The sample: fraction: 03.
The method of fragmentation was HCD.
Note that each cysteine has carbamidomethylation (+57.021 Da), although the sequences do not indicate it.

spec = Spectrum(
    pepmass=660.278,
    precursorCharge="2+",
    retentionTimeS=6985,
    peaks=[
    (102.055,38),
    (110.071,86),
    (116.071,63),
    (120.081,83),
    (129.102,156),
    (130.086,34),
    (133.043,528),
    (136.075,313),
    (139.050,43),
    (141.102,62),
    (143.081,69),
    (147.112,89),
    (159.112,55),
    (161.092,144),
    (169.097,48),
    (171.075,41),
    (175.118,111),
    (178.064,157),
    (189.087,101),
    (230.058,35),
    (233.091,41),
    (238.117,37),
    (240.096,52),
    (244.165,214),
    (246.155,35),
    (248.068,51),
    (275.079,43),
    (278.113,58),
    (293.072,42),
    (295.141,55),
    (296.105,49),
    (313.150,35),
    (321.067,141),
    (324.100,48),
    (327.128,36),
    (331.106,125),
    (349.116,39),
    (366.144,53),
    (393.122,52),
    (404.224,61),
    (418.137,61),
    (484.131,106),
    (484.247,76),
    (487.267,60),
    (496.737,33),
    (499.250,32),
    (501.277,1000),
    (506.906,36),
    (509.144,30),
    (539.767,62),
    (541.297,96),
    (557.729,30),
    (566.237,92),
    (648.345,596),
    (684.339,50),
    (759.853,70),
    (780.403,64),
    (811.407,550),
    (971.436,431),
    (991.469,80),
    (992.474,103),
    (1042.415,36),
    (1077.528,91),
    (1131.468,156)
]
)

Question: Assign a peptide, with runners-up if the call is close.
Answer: {"TSCCYFPSAAR": "99%"}

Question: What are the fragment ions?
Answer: y1 at 175.118, y2 at 246.155, y4 at 404.224, y5 at 501.277, y6 at 648.345, y7 at 811.407, y8 at 971.436, y9 at 1131.468, y9 2+ at 566.237, b2 at 189.087, b3 at 349.116, b4 at 509.144, y5-NH3 at 484.247, y9-NH3 2+ at 557.729, b2-H2O at 171.075, b3-H2O at 331.106, a2 at 161.092, int(AA) at 143.081, int(SC-H2O) at 230.058, int(SC) at 248.068, int(CC-CO) at 293.072, int(CY-CO) at 296.105, int(CC) at 321.067, int(CY) at 324.100, int(CCY) at 484.131, immonium F at 120.081, immonium C(cam) at 133.043, immonium Y at 136.075

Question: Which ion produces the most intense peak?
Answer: What appears at m/z 501.277 is y5, namely the last 5 residues (PSAAR), charge 1+.